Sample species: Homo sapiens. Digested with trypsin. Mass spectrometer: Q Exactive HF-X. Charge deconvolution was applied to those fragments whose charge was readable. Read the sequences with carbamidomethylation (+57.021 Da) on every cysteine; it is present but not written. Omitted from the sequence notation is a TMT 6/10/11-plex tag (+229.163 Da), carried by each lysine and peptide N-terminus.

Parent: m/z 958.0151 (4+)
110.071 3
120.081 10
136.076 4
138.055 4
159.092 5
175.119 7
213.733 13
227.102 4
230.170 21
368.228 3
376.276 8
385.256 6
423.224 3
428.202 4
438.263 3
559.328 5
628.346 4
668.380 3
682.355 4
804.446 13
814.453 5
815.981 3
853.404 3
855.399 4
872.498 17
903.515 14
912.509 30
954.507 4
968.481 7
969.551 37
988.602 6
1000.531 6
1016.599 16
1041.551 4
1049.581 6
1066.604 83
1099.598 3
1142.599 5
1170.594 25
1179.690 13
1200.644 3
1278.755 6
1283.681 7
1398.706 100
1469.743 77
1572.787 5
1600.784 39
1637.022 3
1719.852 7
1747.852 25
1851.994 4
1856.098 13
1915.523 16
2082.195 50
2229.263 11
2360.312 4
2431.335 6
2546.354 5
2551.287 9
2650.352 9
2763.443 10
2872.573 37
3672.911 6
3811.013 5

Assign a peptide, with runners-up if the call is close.
  NRPLSDEELDAMFPEGYKVLPPPAGYVPIR (99%)

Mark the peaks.
1398.706 b10; 1066.604 y10; 1469.743 b11; 2082.195 y17; 1600.784 b12; 969.551 y9; 912.509 b6; 1747.852 b13; 1170.594 b8; 230.170 intact tag; 872.498 y8; 903.515 internal PEGYKV; 804.446 internal PEGYK; 1856.098 y15; 1179.690 y11; 2229.263 y18; 2763.443 b20; 120.081 imm. F; 2551.287 b18; 2650.352 b19; 1283.681 b9; 175.119 y1; 1719.852 a13; 2431.335 y20; 1278.755 y12; 385.256 y3; 1049.581 y10-NH3; 1142.599 a8; 2546.354 y21; 1572.787 a12; 227.102 internal PE; 1041.551 b7; 2360.312 y19; 136.076 imm. Y; 368.228 y3-NH3

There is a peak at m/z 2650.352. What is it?
Ion: b19. m/z: 2650.352. Corresponds to the first 19 residues (NRPLSDEELDAMFPEGYKV), charge 1+.